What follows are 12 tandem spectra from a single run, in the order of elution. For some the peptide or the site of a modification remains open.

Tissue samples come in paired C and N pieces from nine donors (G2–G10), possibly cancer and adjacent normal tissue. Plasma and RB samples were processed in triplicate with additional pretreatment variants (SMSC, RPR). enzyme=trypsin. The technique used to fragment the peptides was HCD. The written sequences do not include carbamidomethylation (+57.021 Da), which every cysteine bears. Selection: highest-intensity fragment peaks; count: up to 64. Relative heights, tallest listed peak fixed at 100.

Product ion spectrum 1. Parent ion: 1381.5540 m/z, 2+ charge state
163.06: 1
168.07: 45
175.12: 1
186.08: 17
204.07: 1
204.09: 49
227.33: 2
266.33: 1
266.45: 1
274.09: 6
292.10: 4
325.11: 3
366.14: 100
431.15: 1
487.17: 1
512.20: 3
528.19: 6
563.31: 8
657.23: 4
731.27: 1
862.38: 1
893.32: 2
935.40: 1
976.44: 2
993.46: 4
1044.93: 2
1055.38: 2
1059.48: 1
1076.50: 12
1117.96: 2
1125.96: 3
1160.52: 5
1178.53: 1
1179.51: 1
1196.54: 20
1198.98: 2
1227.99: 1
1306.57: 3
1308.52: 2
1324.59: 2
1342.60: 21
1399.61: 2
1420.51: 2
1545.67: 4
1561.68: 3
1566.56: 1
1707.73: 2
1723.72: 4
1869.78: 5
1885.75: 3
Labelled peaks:
HexNAc-2H2O	168.07
y1	175.12
HexNAc-H2O	186.08
HexNAc	204.09
HexHexNAc	366.14
b4	431.15
HexHexNAcFuc	512.20
Hex2HexNAc	528.19
y5	563.31
y8-NH3	862.38
Y0	993.46
Y1	1196.54
Y1+Fuc	1342.60
Y2	1399.61
Y2+Fuc	1545.67
Y3	1561.68
Y4	1723.72
Y5	1885.75
Sequence: NNSDISSTR with an N-glycan of about 1769 Da, composition not settled (90%)

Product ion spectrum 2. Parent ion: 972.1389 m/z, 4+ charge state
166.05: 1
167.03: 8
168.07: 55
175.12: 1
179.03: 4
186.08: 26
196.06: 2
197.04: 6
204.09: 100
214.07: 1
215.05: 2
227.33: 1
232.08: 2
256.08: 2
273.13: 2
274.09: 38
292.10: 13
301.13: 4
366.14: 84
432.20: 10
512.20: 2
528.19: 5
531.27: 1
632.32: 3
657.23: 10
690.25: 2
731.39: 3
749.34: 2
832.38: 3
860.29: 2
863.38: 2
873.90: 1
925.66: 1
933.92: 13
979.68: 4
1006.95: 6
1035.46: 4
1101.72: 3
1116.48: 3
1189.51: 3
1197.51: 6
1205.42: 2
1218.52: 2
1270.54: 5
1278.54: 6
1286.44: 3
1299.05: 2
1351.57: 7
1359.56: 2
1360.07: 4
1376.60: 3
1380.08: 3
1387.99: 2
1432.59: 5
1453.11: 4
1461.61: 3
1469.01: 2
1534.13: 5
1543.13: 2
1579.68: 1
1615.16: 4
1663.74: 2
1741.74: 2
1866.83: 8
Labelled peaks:
HexNAc-2H2O	168.07
y1	175.12
HexNAc-H2O	186.08
HexNAc	204.09
a2	273.13
NeuAc-H2O	274.09
NeuAc	292.10
b2	301.13
HexHexNAc	366.14
y3	432.20
HexHexNAcFuc	512.20
Hex2HexNAc	528.19
y4	531.27
y5	632.32
HexHexNAcNeuAc	657.23
y6	731.39
Y0++	832.38
Y1++	933.92
Y1+Fuc++	1006.95
Y2++	1035.46
Y3++	1116.48
Y4++	1197.51
Y5++	1278.54
Y0	1663.74
Y1	1866.83
Sequence: HYTN[Glycan:HexNAc4Hex6Fuc1NeuAc1]SSQDVTVPCR (90%)

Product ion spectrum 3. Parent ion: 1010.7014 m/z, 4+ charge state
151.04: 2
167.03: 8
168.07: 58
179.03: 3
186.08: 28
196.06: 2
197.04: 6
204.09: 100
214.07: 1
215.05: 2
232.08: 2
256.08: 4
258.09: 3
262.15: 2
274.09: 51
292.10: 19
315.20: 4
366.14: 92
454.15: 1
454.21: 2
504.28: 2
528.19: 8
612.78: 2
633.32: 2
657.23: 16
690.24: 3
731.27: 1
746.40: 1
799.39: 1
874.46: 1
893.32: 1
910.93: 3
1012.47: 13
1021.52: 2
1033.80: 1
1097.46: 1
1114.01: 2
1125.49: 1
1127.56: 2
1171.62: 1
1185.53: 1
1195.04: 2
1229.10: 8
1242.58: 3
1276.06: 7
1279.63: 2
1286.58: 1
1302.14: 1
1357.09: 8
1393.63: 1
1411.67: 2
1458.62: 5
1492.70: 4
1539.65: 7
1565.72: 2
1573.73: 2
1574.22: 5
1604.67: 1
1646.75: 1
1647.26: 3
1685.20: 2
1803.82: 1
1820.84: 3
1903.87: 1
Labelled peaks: no assignments
Sequence: unassigned

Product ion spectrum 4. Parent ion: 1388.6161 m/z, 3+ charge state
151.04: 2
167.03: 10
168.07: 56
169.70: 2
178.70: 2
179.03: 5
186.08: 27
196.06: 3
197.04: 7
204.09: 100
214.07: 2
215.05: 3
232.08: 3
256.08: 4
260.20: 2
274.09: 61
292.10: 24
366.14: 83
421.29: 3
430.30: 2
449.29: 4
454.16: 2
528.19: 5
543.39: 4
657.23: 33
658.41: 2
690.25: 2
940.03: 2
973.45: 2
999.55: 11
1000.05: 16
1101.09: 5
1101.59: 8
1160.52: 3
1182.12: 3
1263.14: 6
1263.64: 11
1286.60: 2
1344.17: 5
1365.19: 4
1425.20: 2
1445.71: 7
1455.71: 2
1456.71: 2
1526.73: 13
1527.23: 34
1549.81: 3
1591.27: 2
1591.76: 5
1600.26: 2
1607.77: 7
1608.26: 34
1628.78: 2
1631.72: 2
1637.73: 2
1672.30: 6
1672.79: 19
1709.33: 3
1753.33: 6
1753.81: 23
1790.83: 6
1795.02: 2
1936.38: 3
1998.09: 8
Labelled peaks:
HexNAc-2H2O	168.07
HexNAc-H2O	186.08
HexNAc	204.09
y2	260.20
NeuAc-H2O	274.09
NeuAc	292.10
HexHexNAc	366.14
a4	421.29
y4	430.30
b4	449.29
Hex2HexNAc	528.19
y5	543.39
HexHexNAcNeuAc	657.23
y6	658.41
Y1++	999.55
Y1++ isotope	1000.05
Y2++	1101.09
Y2++ isotope	1101.59
Y3++	1182.12
Y4++	1263.14
Y4++ isotope	1263.64
Y5++	1344.17
Y0	1795.02
Y1	1998.09
Sequence: VVLHPN[Glycan:HexNAc4Hex6NeuAc2]YSQVDIGLIK with an M+2 precursor (90%)

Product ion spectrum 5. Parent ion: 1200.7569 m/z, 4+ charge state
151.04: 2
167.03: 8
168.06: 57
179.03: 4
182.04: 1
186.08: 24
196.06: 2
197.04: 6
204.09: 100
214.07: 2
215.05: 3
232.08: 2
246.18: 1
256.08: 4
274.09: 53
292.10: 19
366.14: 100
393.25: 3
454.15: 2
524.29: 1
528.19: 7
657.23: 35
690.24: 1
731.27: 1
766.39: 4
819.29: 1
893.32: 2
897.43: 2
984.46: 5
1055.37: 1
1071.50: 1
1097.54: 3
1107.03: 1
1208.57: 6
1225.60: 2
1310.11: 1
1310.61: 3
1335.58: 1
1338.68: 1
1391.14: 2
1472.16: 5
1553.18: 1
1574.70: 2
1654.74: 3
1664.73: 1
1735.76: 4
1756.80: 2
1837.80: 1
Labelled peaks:
HexNAc-2H2O	168.06
HexNAc-H2O	186.08
HexNAc	204.09
y2	246.18
NeuAc-H2O	274.09
NeuAc	292.10
HexHexNAc	366.14
y3	393.25
y4	524.29
Hex2HexNAc	528.19
HexHexNAcNeuAc	657.23
y7	766.39
y8	897.43
y9	984.46
y10	1097.54
Y0++	1107.03
y11-NH3	1208.57
y11	1225.60
Y2++	1310.11
Y2++ isotope	1310.61
y12	1338.68
Y3++	1391.14
Y4++	1472.16
Y5++	1553.18
y16	1756.80
Sequence: TLNQSSDELQLSMGNAMFVK plus an N-glycan near 2587 Da; its composition is open (90%)

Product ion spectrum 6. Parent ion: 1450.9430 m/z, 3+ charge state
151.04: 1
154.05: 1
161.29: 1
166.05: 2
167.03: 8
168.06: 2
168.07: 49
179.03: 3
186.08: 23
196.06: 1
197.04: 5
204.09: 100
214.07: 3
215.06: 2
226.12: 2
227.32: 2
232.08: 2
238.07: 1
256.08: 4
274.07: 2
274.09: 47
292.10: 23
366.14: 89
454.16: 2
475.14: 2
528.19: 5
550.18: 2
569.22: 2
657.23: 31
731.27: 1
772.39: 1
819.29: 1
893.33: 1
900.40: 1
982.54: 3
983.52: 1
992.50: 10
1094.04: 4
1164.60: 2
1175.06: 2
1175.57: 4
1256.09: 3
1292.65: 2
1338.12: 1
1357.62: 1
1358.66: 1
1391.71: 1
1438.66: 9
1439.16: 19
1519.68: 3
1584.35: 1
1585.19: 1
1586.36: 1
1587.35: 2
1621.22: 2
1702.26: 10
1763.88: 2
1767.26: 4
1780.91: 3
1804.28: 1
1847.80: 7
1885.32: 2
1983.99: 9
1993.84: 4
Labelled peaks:
HexNAc-2H2O	168.07
HexNAc-H2O	186.08
HexNAc	204.09
NeuAc-H2O	274.09
NeuAc	292.10
HexHexNAc	366.14
Hex2HexNAc	528.19
HexHexNAcNeuAc	657.23
Y1++	992.50
Y2++	1094.04
b10	1164.60
Y3++	1175.06
Y3++ isotope	1175.57
Y4++	1256.09
b11	1292.65
b12	1391.71
Y0	1780.91
Y1	1983.99
Sequence: DLQSLEDILHQVEN[Glycan:HexNAc5Hex6NeuAc2]K (90%)

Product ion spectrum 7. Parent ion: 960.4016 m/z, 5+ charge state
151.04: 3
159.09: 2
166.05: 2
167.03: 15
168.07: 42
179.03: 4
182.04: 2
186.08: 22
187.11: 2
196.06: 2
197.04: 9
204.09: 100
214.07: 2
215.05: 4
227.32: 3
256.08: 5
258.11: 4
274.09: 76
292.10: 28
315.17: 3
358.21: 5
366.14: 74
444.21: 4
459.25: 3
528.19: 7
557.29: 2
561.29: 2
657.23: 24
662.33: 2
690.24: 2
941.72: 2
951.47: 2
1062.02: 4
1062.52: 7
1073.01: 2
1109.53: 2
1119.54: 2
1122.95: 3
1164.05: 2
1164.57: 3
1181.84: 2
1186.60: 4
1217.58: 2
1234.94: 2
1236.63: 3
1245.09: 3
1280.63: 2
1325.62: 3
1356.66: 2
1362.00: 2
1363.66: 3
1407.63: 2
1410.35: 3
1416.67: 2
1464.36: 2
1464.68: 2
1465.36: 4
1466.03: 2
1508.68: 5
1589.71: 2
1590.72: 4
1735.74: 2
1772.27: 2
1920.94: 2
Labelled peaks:
HexNAc-2H2O	168.07
HexNAc-H2O	186.08
b2	187.11
HexNAc	204.09
internal-QE	258.11
NeuAc-H2O	274.09
NeuAc	292.10
b3	315.17
y3	358.21
HexHexNAc	366.14
b4	444.21
y4	459.25
Hex2HexNAc	528.19
b5	557.29
HexHexNAcNeuAc	657.23
Y1++	1062.02
Y1++ isotope	1062.52
y9	1164.57
Y4++	1325.62
y11	1363.66
Sequence: SVQEIQATFFYFTPNK with an N-glycan of about 2878 Da, composition not settled (90%)

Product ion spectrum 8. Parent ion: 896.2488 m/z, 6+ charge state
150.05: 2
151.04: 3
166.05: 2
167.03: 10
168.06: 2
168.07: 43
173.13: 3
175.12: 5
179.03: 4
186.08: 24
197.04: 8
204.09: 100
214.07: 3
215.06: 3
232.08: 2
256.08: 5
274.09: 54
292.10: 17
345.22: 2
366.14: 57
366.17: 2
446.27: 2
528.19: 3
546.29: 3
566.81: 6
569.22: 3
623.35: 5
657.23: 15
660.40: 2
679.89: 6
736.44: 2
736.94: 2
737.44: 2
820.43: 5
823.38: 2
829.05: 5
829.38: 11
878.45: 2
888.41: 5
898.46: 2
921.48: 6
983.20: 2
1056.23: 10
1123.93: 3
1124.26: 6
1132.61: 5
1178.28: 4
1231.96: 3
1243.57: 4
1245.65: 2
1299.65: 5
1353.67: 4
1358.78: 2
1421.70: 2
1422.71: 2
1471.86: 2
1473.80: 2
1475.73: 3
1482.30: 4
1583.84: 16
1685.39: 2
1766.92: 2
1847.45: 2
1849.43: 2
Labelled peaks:
HexNAc-2H2O	168.07
a2	173.13
y1	175.12
HexNAc-H2O	186.08
HexNAc	204.09
NeuAc-H2O	274.09
NeuAc	292.10
y3	345.22
HexHexNAc	366.14
y4	446.27
Hex2HexNAc	528.19
b10++	566.81
b11++	623.35
HexHexNAcNeuAc	657.23
y6	660.40
b12++	679.89
b13++	736.44
b13++ isotope	736.94
b13++ 2nd isotope	737.44
y7	820.43
y8	921.48
Y1+++	1056.23
Y2+++	1123.93
Y2+++ isotope	1124.26
b10	1132.61
Y4+++	1231.96
b12	1358.78
b13	1471.86
Y0++	1482.30
Y1++	1583.84
Y2++	1685.39
Y4++	1847.45
Sequence: LSLHRPALEDLLLGSEAN[Glycan:HexNAc5Hex5NeuAc2]LTCTLTGLR with an M+1 precursor (90%)

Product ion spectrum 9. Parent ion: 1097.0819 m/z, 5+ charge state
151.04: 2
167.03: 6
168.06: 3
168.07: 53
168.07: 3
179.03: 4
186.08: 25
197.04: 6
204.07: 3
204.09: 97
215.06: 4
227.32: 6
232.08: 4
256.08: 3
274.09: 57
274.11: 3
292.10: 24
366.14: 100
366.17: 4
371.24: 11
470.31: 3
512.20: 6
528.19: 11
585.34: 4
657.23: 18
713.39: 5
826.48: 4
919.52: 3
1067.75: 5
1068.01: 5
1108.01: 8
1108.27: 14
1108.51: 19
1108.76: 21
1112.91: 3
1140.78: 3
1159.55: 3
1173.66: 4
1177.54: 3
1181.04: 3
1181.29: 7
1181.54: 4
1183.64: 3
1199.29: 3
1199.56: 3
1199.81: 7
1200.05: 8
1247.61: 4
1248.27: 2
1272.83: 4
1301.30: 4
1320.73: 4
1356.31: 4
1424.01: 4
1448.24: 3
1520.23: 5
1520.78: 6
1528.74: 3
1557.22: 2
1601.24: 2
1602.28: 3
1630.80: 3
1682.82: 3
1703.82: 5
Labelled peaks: no assignments
Sequence: no peptide assigned

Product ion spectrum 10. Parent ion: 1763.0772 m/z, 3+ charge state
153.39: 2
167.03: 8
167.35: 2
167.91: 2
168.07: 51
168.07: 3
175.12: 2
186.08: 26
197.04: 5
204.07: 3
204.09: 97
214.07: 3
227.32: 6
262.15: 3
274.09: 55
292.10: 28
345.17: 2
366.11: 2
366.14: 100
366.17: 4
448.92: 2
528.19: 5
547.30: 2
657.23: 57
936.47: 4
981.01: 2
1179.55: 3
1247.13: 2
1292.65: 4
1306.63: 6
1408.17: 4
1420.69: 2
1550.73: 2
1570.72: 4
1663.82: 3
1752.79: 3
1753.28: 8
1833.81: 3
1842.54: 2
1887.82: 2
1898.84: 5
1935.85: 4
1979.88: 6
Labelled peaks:
HexNAc-2H2O	168.07
y1	175.12
HexNAc-H2O	186.08
HexNAc	204.09
y2	262.15
NeuAc-H2O	274.09
NeuAc	292.10
HexHexNAc	366.14
Hex2HexNAc	528.19
y4	547.30
HexHexNAcNeuAc	657.23
y7	936.47
y9	1179.55
y10	1292.65
Y1++	1306.63
Y2++	1408.17
y11	1420.69
Sequence: MLNTSSLLEQLNEQFNWVSR, glycosylated (about 2878 Da of glycan, composition uncertain) (90%)

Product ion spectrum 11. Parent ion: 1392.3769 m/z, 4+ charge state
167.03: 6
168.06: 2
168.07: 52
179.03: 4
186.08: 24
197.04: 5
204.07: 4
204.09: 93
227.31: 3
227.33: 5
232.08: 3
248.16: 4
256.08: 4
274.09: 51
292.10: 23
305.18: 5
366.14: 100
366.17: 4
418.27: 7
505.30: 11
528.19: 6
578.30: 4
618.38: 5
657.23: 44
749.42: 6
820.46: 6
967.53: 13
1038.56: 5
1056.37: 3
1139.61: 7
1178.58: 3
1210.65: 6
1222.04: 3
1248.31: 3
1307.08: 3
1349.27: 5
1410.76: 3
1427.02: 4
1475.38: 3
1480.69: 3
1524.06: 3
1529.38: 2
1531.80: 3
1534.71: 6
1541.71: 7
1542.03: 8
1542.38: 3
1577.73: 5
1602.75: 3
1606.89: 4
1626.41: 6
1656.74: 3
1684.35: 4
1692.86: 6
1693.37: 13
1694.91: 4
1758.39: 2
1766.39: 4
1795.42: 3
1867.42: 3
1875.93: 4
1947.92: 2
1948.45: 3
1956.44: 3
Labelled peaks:
HexNAc-2H2O	168.07
HexNAc-H2O	186.08
HexNAc	204.09
y2	248.16
y3	305.18
HexHexNAc	366.14
y4	418.27
y5	505.30
Hex2HexNAc	528.19
b5	578.30
y6	618.38
y7	749.42
y8	820.46
y9	967.53
y10	1038.56
y11	1139.61
y12	1210.65
y14	1410.76
y16	1606.89
Y1++	1692.86
Y1++ isotope	1693.37
Y2+Fuc++	1867.42
Y4++	1956.44
Sequence: QLAHQSNSTNIFFSPVSIATAFAMLSLGTK plus an N-glycan near 2385 Da; its composition is open (90%)

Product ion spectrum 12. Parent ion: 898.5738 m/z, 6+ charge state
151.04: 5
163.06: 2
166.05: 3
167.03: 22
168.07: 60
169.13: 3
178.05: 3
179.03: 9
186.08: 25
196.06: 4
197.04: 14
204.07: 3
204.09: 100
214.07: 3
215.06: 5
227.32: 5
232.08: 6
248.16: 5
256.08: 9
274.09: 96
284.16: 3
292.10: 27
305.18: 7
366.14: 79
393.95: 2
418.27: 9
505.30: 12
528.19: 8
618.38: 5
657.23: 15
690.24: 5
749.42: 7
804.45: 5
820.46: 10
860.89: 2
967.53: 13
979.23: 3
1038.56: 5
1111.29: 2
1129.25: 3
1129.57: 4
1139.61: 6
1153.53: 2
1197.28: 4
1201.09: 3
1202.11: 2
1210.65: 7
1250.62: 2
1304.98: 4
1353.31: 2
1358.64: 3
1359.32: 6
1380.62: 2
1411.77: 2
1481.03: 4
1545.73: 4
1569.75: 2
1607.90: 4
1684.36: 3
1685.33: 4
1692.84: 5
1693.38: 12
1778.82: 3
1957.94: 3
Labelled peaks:
HexNAc-2H2O	168.07
HexNAc-H2O	186.08
HexNAc	204.09
y2	248.16
NeuAc-H2O	274.09
internal-SPV	284.16
NeuAc	292.10
y3	305.18
HexHexNAc	366.14
y4	418.27
y5	505.30
Hex2HexNAc	528.19
y6	618.38
HexHexNAcNeuAc	657.23
y7	749.42
y8	820.46
y9	967.53
y10	1038.56
y11	1139.61
y12	1210.65
Y5+++	1358.64
Y1++	1692.84
Sequence: QLAHQSN[Glycan:HexNAc4Hex5NeuAc2]STNIFFSPVSIATAFAMLSLGTK (90%)